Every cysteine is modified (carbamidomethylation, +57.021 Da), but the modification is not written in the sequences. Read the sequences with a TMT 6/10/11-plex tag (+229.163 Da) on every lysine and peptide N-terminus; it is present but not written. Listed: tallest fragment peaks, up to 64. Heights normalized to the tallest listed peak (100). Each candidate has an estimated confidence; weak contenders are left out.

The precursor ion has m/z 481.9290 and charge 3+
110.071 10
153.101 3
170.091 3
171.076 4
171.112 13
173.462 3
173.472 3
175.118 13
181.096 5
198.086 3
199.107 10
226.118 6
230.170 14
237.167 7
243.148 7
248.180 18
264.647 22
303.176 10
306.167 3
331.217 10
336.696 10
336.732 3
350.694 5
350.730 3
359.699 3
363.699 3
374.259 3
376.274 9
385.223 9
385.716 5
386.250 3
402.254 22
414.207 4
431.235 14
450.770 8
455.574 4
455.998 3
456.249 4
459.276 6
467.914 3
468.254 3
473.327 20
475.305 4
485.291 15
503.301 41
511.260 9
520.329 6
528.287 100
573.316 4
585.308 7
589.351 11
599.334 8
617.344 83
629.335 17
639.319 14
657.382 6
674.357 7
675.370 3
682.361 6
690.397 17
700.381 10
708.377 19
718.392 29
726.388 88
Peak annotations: 171.112 (int(TP-CO)); 175.118 (y1); 181.096 (int(TP-H2O)); 199.107 (int(TP)); 226.118 (int(PQ)); 230.170 (cleaved tag); 264.647 (y5²⁺); 303.176 (y3); 306.167 (y6-H2O²⁺); 331.217 (b1); 363.699 (y7²⁺); 374.259 (a2); 402.254 (b2); 414.207 (y4-NH3); 431.235 (y4); 475.305 (a3); 485.291 (b3-H2O); 503.301 (b3); 511.260 (y5-NH3); 528.287 (y5); 589.351 (a4); 599.334 (b4-H2O); 617.344 (b4); 629.335 (y6); 690.397 (a5); 700.381 (b5-H2O); 708.377 (y7-H2O); 718.392 (b5); 726.388 (y7)
Candidates:
1. TATNTPTPQGAR 99%
Calculated mass: 1442.7680 Da | Bonds covered: 10 of 11 | Protein match: non-specific serine/threonine protein kinase (CTHT_0054760, G0SBT9) | Location: 309-320 | Species: Chaetomium thermophilum | Neutral mass: 1442.765 Da | Order not shown by the fragments: G10-A11

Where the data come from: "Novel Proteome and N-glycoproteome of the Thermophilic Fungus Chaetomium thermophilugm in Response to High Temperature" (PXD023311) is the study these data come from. Organism: Thermochaetoides thermophila. Enzymatic digestion was performed using trypsin. Setup: Q Exactive Plus, HCD.